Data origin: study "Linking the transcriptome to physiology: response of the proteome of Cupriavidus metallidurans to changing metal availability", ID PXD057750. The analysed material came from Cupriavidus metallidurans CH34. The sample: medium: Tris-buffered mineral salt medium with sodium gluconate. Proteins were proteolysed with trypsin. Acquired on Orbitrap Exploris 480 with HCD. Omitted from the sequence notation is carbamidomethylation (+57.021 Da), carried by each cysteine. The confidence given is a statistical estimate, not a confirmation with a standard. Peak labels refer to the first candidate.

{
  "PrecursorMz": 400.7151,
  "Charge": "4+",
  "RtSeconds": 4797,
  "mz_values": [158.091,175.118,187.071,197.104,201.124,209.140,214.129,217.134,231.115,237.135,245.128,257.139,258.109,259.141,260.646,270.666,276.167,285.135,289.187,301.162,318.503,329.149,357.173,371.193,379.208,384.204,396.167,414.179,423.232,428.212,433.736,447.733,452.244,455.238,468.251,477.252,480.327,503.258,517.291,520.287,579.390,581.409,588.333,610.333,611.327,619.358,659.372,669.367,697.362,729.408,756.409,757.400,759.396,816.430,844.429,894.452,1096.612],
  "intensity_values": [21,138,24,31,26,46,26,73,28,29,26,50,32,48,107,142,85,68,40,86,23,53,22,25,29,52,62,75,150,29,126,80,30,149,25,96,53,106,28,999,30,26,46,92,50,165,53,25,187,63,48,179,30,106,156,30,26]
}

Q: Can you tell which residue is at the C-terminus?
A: Arginine (R).

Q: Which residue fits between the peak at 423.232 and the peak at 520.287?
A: The gap is 97.055, which matches proline (P), residue mass 97.053.

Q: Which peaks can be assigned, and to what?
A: 158.091: y1-NH3 | 175.118: y1 | 209.140: HV-CO internal | 214.129: GR internal | 217.134: PF-CO internal | 237.135: HV internal | 245.128: PF internal | 257.139: FH-CO internal | 259.141: y2-NH3 | 260.646: y4(2+) | 276.167: y2 | 285.135: FH internal | 301.162: b3 | 384.204: FHV internal | 396.167: EFH-H2O internal | 414.179: EFH internal | 423.232: y3 | 452.244: y7(2+) | 455.238: b5 | 503.258: y4-NH3 | 520.287: y4 | 619.358: y5 | 669.367: a7 | 697.362: b7 | 756.409: y6 | 816.430: a8 | 844.429: b8

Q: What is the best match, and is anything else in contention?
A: {"SGRPGLEFHVPFTR": "confident"}